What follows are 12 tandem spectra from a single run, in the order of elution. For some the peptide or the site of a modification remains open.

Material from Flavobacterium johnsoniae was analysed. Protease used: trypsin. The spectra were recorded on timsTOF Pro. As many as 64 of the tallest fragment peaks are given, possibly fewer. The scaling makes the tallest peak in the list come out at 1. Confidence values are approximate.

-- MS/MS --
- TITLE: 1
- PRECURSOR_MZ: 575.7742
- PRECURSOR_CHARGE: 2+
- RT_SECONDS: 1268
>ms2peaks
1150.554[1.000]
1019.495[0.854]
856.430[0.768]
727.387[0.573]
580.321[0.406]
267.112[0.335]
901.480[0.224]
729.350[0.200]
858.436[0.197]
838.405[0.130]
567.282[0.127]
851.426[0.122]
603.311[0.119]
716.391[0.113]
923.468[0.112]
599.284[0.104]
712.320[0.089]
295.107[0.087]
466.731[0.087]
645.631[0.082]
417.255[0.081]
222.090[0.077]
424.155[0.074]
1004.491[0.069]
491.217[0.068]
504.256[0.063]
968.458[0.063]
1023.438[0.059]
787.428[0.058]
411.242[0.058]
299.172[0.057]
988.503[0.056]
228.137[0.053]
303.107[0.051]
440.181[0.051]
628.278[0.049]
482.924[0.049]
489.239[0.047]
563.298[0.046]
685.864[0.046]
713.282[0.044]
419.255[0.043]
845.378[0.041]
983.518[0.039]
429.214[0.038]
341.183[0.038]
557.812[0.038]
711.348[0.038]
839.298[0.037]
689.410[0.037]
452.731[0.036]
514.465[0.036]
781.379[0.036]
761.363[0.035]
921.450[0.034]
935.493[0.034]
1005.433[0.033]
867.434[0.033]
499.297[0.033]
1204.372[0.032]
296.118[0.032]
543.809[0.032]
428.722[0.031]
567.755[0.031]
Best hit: MYEFYNRK
Est. probability: 0.99
Modifications: none
Monoisotopic mass: 1149.5277 Da
Mass error: +5.3 ppm
Bond coverage: 5 of 7
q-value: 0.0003
Precursor neutral mass: 1149.534 Da
Order taken from the database: N6-K8
Fragment assignments:
a2	267.112
b2	295.107
y3	417.255
b3	424.155
y6 2+	428.722
int(YEF)	440.181
y4-NH3	563.298
y4	580.321
y5	727.387
y6	856.430
y7	1019.495

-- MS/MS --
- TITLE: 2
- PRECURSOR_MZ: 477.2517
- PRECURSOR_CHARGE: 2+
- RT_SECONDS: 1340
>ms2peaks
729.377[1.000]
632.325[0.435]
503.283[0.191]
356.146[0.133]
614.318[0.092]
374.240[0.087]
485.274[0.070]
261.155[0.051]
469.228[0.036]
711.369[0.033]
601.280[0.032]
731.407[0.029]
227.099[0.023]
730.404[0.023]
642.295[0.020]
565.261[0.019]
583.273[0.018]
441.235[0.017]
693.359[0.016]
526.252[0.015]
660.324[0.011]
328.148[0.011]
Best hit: unassigned
Precursor neutral mass: 952.489 Da

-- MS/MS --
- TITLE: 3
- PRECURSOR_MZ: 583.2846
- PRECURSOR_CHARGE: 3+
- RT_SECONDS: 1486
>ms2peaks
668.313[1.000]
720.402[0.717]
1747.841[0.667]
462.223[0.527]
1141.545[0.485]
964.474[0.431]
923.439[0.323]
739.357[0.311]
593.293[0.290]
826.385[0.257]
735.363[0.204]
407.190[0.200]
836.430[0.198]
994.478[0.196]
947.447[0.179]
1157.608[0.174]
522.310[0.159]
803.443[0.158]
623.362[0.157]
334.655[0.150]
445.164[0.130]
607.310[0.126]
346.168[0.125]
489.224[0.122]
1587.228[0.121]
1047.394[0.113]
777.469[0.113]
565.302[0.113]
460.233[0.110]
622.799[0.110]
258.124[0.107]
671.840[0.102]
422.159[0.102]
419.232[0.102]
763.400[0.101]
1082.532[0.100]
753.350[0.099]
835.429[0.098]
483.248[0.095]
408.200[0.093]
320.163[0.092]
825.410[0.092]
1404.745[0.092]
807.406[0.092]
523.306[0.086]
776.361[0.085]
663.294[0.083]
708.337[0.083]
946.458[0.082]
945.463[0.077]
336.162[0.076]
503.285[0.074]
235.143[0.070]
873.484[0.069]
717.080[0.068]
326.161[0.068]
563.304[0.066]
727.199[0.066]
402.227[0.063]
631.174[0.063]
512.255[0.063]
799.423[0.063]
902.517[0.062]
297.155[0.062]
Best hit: DKYVTFAPSAPGHDSR
Est. probability: 0.90
Modifications: none
Monoisotopic mass: 1746.8325 Da
Mass error: -0.3 ppm
Bond coverage: 7 of 15
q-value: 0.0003
Precursor neutral mass: 1746.832 Da
Order taken from the database: D1-Y3, V4-T5, P11-R16
Fragment assignments:
int(TFA)	320.163
y6 2+	334.655
b3	407.190
int(VTFA)	419.232
y9 2+	462.223
y10-NH3 2+	489.224
b5	607.310
y6	668.313
y7	739.357
b7-H2O	807.406
b7	825.410
y8	826.385
y9	923.439
y10	994.478
y11	1141.545
p	1747.841

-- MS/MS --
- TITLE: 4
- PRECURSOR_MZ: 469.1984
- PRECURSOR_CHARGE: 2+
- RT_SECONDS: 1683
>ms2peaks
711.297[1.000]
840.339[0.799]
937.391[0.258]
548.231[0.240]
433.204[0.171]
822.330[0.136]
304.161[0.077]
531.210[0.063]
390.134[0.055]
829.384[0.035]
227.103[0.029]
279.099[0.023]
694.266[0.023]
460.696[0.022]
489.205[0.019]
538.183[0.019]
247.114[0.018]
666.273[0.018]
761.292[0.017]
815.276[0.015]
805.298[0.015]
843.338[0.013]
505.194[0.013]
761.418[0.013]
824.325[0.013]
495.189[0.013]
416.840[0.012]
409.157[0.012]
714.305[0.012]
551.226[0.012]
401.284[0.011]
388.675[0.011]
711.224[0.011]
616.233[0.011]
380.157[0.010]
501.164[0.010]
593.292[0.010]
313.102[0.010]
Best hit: PEYDEER
Est. probability: 0.99
Modifications: none
Monoisotopic mass: 936.3825 Da
Mass error: -0.3 ppm
Bond coverage: 5 of 6
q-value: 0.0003
Precursor neutral mass: 936.382 Da
Order taken from the database: E6-R7
Fragment assignments:
b2	227.103
int(YD)	279.099
y2	304.161
y3	433.204
b4	505.194
y4-NH3	531.210
y4	548.231
b5-H2O	616.233
y5-NH3	694.266
y5	711.297
y6-H2O	822.330
y6	840.339
p	937.391

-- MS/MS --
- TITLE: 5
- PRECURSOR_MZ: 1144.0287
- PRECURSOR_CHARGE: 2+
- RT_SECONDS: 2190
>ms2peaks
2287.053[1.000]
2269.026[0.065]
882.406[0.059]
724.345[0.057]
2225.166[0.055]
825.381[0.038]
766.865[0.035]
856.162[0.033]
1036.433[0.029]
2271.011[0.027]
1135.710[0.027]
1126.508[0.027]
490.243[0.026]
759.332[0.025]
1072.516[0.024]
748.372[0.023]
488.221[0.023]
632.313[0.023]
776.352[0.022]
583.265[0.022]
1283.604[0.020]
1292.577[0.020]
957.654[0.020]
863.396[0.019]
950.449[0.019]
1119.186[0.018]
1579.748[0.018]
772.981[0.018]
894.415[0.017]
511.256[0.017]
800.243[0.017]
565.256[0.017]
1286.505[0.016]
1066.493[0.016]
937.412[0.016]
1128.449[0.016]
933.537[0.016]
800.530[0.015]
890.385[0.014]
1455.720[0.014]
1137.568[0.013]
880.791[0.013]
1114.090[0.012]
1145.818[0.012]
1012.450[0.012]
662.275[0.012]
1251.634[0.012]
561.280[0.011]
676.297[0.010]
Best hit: IFADDNVSSSNAALGTYASNNR
Est. probability: 0.90
Modifications: none
Monoisotopic mass: 2286.0513 Da
Mass error: -3.7 ppm
Bond coverage: 9 of 21
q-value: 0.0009
Precursor neutral mass: 2286.043 Da
Order taken from the database: I1-D5, V7-N11, S19-R22
Fragment assignments:
y4	490.243
y5	561.280
b6	676.297
y6	724.345
y7	825.381
y17 2+	863.396
y8	882.406
y11	1137.568
b13	1292.577
p	2287.053

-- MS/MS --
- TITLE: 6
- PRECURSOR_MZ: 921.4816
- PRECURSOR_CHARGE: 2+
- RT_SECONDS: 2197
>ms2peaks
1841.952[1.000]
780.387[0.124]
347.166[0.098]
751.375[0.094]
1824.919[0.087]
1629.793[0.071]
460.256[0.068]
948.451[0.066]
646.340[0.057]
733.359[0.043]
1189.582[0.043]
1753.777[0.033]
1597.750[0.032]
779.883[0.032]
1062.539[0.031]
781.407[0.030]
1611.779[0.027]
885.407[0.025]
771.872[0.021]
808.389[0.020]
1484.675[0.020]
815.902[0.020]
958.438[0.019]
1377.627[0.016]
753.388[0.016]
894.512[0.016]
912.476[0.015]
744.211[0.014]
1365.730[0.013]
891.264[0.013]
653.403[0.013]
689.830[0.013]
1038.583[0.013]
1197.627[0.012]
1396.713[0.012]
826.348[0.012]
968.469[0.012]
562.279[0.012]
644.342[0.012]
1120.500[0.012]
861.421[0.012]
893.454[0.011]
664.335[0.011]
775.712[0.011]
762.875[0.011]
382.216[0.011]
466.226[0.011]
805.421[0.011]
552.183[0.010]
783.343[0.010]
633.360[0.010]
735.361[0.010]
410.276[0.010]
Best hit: LVAGPSQQISQSWIN(deam)GR
Est. probability: 0.95
Modifications: deamidation on N15
Monoisotopic mass: 1840.9432 Da
Mass error: +3.0 ppm
Bond coverage: 11 of 16
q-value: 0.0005
Precursor neutral mass: 1840.949 Da
Order taken from the database: L1-V2, P5-Q7, N15-R17
Fragment assignments:
y3	347.166
y4	460.256
y8-NH3 2+	466.226
y5	646.340
y6	733.359
y13 2+	751.375
y14 2+	779.883
b8	781.407
y7	861.421
b9	894.512
p-H2O 2+	912.476
y8	948.451
y10	1189.582
y15-H2O	1611.779
y15	1629.793
p	1841.952

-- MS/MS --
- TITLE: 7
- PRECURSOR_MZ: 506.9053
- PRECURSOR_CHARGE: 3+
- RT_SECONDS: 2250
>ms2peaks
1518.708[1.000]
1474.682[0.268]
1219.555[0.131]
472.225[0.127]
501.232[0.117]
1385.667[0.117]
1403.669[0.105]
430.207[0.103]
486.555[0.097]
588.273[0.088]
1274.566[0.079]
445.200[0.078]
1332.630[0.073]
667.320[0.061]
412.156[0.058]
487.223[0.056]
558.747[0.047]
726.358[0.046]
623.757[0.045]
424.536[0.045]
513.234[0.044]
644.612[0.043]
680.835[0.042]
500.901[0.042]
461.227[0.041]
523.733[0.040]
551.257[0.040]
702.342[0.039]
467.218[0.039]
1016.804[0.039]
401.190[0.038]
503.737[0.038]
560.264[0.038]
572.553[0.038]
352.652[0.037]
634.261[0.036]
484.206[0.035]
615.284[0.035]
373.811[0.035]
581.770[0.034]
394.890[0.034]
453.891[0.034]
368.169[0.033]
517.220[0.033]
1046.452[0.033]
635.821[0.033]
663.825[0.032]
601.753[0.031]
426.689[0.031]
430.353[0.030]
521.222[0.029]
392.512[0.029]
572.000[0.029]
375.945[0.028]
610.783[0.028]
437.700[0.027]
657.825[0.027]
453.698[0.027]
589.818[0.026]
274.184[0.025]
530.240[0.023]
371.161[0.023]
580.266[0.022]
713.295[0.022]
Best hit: none found
Precursor neutral mass: 1517.694 Da

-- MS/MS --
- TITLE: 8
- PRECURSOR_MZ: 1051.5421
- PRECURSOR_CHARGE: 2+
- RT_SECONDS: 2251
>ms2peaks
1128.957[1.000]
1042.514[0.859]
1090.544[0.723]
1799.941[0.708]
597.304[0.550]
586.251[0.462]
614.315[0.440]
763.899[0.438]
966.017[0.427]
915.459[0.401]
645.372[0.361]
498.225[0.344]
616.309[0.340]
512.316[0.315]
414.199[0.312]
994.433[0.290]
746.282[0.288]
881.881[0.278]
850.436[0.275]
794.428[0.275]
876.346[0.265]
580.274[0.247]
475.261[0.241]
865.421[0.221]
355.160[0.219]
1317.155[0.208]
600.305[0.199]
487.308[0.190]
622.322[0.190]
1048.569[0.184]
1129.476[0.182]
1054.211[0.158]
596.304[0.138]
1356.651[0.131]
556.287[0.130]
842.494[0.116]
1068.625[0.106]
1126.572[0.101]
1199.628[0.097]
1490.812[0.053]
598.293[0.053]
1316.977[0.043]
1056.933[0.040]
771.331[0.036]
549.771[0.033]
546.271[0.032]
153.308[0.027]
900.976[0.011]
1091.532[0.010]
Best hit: no reliable match
Precursor neutral mass: 2101.070 Da

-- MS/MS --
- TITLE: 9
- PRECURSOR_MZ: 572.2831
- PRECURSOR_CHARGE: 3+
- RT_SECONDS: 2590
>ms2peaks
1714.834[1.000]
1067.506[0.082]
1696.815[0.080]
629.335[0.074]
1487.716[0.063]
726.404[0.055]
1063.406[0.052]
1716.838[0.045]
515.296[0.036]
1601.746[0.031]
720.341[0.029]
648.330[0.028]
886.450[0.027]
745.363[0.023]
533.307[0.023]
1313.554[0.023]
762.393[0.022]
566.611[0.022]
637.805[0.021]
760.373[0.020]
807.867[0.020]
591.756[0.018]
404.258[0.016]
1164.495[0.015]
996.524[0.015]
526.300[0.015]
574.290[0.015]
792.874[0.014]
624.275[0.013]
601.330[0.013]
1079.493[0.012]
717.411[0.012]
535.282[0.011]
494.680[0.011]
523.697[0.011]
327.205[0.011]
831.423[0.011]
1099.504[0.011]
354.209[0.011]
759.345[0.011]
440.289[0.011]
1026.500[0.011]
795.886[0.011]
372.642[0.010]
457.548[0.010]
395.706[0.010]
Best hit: LNVVILDFDDEKTR plus a calcium ion in place of two protons (+37.947 Da), site not determined
Est. probability: 0.90
Precursor neutral mass: 1713.827 Da
Fragment assignments:
b3	327.205
y3	404.258
y4-H2O	515.296
y8-NH3 2+	523.697
y4	533.307
p-NH3 3+	566.611
y5	648.330
b12 2+	720.341
y13-NH3 2+	792.874
y8	1063.406
b9	1067.506
y12	1487.716
y13	1601.746
p	1714.834

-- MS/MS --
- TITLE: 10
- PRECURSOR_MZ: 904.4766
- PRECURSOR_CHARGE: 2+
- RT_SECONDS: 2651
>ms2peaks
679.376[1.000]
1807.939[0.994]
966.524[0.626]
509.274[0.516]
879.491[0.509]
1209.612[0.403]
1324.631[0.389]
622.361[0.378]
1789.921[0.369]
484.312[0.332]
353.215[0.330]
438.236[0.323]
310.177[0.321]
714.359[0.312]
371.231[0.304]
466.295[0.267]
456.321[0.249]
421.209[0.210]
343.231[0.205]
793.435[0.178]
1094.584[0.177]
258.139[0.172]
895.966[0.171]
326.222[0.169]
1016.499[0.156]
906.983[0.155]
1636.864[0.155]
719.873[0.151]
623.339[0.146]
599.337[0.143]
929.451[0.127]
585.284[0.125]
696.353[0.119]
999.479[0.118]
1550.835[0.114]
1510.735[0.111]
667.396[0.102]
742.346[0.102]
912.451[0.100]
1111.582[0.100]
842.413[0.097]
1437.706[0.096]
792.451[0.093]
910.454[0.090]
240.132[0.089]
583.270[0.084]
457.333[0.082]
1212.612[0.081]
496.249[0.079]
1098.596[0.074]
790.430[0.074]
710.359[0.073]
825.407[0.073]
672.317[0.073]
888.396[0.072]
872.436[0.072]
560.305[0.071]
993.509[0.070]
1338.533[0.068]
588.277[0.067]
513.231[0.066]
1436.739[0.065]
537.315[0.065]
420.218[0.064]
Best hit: GISILN(deam)DQSSLGLAQYK
Est. probability: 0.99
Modifications: deamidation on N6
Monoisotopic mass: 1806.9363 Da
Mass error: +1.3 ppm
Bond coverage: 13 of 16
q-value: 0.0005
Precursor neutral mass: 1806.939 Da
Order taken from the database: G1-S3, Y16-K17
Fragment assignments:
b3-H2O	240.132
y2	310.177
a4	343.231
b4-H2O	353.215
b4	371.231
y3-NH3	421.209
y3	438.236
b5-H2O	466.295
b5	484.312
y4	509.274
b6	599.337
y5	622.361
y6	679.376
b7-H2O	696.353
y13-H2O 2+	710.359
b7	714.359
y7	792.451
b8-NH3	825.407
b8	842.413
y8	879.491
p-NH3 2+	895.966
b9	929.451
y9	966.524
b10-NH3	999.479
b10	1016.499
y10	1094.584
b11-H2O	1111.582
y11	1209.612
y12	1324.631
y13	1437.706
y14	1550.835
p	1807.939

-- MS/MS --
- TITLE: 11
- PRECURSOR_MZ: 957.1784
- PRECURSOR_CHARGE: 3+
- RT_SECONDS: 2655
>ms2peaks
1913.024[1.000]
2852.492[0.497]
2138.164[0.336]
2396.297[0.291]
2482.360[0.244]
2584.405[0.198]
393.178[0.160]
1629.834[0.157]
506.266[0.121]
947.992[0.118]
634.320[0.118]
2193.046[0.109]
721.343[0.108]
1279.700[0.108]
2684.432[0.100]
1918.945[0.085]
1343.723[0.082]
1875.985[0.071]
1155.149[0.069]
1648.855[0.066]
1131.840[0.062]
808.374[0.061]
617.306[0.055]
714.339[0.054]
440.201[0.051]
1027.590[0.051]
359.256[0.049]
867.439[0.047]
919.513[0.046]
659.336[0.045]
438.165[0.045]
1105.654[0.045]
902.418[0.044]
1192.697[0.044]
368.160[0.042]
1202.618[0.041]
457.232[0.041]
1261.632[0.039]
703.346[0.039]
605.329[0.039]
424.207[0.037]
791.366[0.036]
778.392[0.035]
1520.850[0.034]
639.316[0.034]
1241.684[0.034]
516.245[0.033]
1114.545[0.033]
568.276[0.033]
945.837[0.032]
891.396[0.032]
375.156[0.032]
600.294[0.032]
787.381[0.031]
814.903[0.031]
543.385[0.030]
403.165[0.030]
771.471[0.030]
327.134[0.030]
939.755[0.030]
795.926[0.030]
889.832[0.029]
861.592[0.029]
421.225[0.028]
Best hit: no confident match
Precursor neutral mass: 2868.513 Da

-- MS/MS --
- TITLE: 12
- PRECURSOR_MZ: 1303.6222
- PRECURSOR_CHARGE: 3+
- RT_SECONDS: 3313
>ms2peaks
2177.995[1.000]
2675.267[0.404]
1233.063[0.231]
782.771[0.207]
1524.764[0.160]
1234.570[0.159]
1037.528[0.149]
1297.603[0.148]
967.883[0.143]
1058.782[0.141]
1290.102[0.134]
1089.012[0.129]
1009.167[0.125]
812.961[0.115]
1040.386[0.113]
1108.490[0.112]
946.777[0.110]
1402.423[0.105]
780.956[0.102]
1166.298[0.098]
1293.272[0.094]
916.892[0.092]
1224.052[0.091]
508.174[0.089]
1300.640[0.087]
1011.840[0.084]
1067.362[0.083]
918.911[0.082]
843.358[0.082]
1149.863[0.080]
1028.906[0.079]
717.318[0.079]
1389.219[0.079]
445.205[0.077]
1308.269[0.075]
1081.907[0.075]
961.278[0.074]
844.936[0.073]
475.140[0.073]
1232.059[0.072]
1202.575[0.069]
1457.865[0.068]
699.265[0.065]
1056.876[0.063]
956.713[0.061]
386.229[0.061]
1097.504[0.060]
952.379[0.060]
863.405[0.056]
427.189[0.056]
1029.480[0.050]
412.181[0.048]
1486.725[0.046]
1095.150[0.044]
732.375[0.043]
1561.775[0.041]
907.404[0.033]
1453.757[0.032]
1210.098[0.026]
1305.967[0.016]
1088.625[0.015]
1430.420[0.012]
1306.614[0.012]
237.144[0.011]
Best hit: no confident match
Precursor neutral mass: 3907.845 Da